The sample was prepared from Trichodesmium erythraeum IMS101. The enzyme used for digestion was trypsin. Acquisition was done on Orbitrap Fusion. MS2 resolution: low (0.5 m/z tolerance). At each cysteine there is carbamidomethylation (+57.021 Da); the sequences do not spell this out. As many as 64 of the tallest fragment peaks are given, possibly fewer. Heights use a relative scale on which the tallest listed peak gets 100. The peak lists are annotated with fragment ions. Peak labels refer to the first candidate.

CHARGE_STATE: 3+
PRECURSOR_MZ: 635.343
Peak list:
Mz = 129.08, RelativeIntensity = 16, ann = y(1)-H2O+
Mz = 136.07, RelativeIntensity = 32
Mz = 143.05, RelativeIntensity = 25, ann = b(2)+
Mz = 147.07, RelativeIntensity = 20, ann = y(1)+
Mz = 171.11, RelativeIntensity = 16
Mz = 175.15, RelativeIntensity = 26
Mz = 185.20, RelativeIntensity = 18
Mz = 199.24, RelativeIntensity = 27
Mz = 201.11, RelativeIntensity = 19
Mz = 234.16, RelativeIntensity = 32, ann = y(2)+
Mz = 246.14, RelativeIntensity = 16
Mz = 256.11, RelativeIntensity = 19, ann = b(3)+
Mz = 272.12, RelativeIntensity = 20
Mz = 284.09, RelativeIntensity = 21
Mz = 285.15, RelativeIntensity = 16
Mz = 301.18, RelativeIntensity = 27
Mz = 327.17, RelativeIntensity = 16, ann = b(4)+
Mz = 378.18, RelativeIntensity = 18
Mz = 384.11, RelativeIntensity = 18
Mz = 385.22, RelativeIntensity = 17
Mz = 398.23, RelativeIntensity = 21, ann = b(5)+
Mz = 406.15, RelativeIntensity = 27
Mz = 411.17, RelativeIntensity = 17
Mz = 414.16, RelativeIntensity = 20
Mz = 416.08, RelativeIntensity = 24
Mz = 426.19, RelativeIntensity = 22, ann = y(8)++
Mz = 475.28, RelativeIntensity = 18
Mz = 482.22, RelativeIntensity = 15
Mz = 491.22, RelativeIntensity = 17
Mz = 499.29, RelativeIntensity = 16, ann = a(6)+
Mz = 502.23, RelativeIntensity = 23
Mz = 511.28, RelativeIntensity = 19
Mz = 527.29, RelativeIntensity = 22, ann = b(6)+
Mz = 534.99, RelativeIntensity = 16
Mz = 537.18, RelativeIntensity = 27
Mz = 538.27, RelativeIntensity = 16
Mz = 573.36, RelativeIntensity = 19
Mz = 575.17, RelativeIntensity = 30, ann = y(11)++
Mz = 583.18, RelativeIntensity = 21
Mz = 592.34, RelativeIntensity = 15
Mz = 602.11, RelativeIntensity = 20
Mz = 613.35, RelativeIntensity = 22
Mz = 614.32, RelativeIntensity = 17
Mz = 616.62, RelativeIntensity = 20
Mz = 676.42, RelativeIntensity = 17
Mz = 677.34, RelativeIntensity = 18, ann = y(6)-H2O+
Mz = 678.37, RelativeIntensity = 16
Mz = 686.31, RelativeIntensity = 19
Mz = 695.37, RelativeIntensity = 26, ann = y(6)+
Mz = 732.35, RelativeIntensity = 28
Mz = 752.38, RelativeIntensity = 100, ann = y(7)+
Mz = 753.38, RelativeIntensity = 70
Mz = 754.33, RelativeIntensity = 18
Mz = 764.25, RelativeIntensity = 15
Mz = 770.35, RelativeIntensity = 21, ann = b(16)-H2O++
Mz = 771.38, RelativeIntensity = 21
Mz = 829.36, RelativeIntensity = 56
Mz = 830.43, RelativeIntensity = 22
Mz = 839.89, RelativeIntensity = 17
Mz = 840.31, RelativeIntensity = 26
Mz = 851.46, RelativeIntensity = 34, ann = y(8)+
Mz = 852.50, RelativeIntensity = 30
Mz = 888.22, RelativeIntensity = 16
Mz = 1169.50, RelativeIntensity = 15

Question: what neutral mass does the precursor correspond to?
Neutral mass: 1903.007 Da; formula: (m/z − 1.00728) × 3.

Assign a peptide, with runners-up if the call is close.
AALAAEIDGQLVGSNFISK
Reliability: 99%

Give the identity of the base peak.
m/z 752.38: y(7)+, the last 7 residues (GSNFISK), charge 1+.

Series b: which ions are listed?
b2, b3, b4, b5 and b6.